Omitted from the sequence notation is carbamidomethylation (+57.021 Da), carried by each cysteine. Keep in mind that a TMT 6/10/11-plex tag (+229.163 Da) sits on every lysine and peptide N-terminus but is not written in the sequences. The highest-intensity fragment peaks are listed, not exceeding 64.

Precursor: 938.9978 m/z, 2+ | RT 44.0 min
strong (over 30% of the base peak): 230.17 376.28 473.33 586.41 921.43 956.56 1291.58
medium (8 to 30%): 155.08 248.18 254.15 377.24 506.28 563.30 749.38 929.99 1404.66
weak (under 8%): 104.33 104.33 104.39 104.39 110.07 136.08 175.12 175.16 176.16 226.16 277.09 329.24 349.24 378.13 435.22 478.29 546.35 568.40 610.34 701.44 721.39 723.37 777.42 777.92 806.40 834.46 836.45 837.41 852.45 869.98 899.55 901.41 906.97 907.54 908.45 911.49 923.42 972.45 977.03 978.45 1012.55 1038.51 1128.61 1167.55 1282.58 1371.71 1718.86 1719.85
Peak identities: y2 = 473.33; b6 = 921.43; y3 = 586.41; whole tag = 230.17; b10 = 1291.58; y7 = 956.56; y1 = 376.28; b2 = 506.28; b11 = 1404.66; b1 = 377.24; b4 = 749.38; int. GP = 155.08; prec-H2O 2+ = 929.99; b3 = 563.30; a4 = 721.39; y9 = 1128.61; b7 = 978.45; b5 = 806.40; y11 = 1371.71; y4 = 701.44; a1 = 349.24; a2 = 478.29; y3-H2O = 568.40
Shortlist:
1) FEGWGN(+0.98)GPTDIPK (firm, 99%)
Mods: deamidation on N6; Theoretical neutral mass: 1875.9773 Da; Precursor mass error: +2.0 ppm; Share of listed intensity explained: 73%; Backbone bonds with an ion: 11 of 12; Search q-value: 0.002

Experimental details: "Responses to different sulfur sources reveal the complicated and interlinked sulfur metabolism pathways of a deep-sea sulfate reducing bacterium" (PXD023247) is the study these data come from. Derived from Oceanidesulfovibrio marinus. Recorded for this sample: run type: fraction series; strain: CS1; material: cells. Protease for the digest: trypsin. The peptide ions were fragmented by HCD; the mass spectrometer was Q Exactive Plus.